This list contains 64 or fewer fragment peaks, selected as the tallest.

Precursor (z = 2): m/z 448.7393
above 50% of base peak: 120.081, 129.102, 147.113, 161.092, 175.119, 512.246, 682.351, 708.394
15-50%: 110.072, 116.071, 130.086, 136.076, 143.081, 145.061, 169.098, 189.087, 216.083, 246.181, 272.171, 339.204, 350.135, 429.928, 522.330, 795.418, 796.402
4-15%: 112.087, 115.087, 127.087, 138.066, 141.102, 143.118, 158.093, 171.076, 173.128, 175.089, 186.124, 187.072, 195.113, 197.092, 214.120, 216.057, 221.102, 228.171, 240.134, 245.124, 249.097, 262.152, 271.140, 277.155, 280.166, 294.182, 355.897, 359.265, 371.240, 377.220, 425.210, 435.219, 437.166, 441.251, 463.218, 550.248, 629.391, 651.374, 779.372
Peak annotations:
147.113,y1
246.181,y2
359.265,y3
522.330,y4
651.374,y5
708.394,y6
795.418,y7
189.087,b2
129.102,y1-H2O
130.086,y1-NH3
228.171,y2-H2O
171.076,b2-H2O
161.092,a2
350.135,int(GEY)
437.166,int(SGEY)
463.218,int(GEYL)
136.076,Y immonium
Candidate: TSGEYLVK (almost certain, 99%)
PTMs: none
Theoretical neutral mass: 895.4651 Da
Protein match: phosphoglycerate mutase (2,3-diphosphoglycerate-independent) (LOC100835392, I1HST7)
Residues: 341-348
Residues the ladder does not order: none

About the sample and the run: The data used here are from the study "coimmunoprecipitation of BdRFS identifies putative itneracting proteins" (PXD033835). Origin (species): Brachypodium distachyon. Sample conditions: material: leaf; health: healthy; extract: co-immunoprecipitation eluate, in-gel trypsin digest. Proteins were subjected to digestion with trypsin. What were the spectra measured on? Q Exactive HF. Where isotope peaks gave a fragment's charge, it was converted to its singly charged m/z.